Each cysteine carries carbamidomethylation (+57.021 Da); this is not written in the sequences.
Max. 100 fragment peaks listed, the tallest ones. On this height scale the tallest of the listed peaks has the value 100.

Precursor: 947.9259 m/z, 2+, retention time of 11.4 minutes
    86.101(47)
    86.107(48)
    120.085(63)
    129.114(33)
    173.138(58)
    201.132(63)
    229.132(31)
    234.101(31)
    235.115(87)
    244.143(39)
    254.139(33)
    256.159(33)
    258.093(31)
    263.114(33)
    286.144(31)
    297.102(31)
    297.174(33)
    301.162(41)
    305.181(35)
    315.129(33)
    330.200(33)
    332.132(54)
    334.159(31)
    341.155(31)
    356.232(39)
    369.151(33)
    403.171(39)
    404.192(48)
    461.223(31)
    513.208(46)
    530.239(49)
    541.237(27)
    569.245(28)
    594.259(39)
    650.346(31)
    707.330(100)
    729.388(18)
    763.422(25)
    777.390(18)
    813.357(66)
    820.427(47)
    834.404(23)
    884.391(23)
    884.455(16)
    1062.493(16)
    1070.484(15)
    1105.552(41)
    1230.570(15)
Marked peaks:
594.26: b5
707.33: b6
820.43: b7
129.11: Imm-R
Call: LDYAMLLTSDHGNCER
Confidence: low

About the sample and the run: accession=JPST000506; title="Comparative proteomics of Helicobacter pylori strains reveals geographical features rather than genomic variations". Peptides were generated by digestion with trypsin.